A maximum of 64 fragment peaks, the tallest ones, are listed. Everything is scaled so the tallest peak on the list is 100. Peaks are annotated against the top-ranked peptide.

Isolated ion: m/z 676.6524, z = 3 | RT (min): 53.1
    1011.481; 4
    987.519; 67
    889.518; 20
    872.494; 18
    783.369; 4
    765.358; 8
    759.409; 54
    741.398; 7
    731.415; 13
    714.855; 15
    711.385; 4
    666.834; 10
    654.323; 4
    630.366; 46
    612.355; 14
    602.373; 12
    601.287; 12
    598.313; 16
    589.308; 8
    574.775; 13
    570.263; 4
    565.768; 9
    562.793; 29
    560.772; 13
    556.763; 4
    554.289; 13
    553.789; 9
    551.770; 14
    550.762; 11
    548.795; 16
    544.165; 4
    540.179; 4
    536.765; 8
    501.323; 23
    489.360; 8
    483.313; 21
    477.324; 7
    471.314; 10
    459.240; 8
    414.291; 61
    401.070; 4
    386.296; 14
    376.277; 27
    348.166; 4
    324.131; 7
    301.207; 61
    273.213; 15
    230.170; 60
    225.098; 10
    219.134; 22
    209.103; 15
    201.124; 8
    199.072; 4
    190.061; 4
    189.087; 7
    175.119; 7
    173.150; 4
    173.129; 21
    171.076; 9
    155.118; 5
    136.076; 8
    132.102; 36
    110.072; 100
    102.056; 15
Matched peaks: y1 132.102 | y2 219.134 | b1 301.207 | b2 414.291 | b3 501.323 | b4 630.366 | b5 759.409 | b6 872.494 | b7 1011.481 | b8++ 574.775 | b10++ 666.834 | y2-H2O 201.124 | b3-H2O 483.313 | b4-H2O 612.355 | b5-H2O 741.398 | b8-H2O++ 565.768 | b9-H2O++ 601.287 | b11-H2O++ 714.855 | a1 273.213 | a2 386.296 | a4 602.373 | a5 731.415 | internal TS-H2O 171.076 | internal TS 189.087 | internal HA 209.103 | E immonium 102.056 | H immonium 110.072 | intact tag 230.170
Call: (+229.16)-AISEELDHALNDM(+15.99)TSI and an aluminium ion in place of three protons (+23.958 Da), position not fixed by the fragments
Probability: 90%
Other possibilities: -
Source protein: Tropomyosin alpha-1 chain (Tpm1, P58771); Species: Mus musculus; Neutral mass: 2026.935 Da

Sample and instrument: Species of origin: Mus musculus. Sample details: strain: C57BL/6 background; material: tibialis anterior muscle; health: mixed: healthy and Duchenne muscular dystrophy models; time: 80 weeks of age; multiplexed genotypes: wild type, mdx, mdx52 (3 mice each); fraction: IEF fraction 09. Proteins were proteolysed with trypsin. Setup: Q Exactive, HCD.